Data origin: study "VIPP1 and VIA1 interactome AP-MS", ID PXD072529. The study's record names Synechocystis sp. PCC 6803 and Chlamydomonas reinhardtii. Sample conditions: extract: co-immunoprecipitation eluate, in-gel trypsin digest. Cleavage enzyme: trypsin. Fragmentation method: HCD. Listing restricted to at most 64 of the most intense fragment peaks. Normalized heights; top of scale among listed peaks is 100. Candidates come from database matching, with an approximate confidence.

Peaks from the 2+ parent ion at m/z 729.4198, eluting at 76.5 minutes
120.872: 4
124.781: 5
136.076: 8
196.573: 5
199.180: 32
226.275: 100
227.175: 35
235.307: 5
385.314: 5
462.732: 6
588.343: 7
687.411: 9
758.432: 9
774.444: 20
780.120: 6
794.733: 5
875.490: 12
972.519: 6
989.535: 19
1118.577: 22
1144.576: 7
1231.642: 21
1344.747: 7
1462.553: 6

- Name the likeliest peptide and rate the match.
  LLLENTSVTIAAGR - 99%

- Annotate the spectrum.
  [(199.180, "a2"), (227.175, "b2"), (588.343, "y6"), (687.411, "y7"), (774.444, "y8"), (875.490, "y9"), (972.519, "y10-NH3"), (989.535, "y10"), (1118.577, "y11"), (1344.747, "y13")]

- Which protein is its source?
  ABC transporter domain-containing protein (CHLRE_01g034950v5, A0A2K3E754, Chlamydomonas reinhardtii), residues 196 to 209.

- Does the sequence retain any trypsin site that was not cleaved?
  Missed cleavages: none.

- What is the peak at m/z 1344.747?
  m/z 1344.747 corresponds to y13, i.e. the last 13 residues (LLENTSVTIAAGR), charge 1+.